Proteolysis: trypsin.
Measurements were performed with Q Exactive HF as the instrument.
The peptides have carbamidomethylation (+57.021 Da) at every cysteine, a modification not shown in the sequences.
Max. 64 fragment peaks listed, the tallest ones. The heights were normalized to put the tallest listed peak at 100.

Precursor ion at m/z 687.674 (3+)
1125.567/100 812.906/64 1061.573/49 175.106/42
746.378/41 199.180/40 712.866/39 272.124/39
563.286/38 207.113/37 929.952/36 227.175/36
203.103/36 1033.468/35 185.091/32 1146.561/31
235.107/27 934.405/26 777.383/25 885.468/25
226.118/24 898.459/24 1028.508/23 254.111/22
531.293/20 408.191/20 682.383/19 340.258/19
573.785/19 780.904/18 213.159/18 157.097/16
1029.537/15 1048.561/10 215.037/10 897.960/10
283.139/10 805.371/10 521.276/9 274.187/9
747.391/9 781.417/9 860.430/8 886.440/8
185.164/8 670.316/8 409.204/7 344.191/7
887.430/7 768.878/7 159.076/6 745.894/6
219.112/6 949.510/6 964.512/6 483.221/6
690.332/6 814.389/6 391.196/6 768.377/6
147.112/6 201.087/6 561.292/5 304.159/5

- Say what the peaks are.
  [(147.11, "y1 +K"), (408.19, "y4 +GGM[+15.9949]"), (521.28, "y5 +L"), (746.38, "y7 +PQ"), (860.43, "y8 +N"), (1028.51, "y10 +PA"), (1125.57, "y11 +P"), (563.29, "y11 2+"), (712.87, "y14 2+ +GNK"), (777.38, "y15 2+ +E"), (812.91, "y16 2+ +A"), (886.44, "y17 2+ +F"), (929.95, "y18 2+ +S"), (203.10, "b2 +TT"), (344.19, "y4-CH4SO"), (682.38, "y7-CH4SO"), (964.51, "y10-CH4SO"), (1061.57, "y11-CH4SO"), (768.38, "y15-H2O 2+"), (768.88, "y15-NH3 2+"), (780.90, "y16-CH4SO 2+"), (897.96, "y18-CH4SO 2+"), (185.09, "b2-H2O"), (272.12, "b3-H2O"), (175.11, "a2"), (201.09, "int. AE"), (207.11, "int. SF-CO"), (219.11, "int. FA"), (226.12, "int. PQ"), (235.11, "int. SF"), (283.14, "int. PAN")]

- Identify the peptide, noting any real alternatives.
  TTSFAEGNKPPANPQLGGM[+15.9949]K
Certainty: 99%
Not ruled out: none in contention

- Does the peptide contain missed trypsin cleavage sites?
  No missed sites.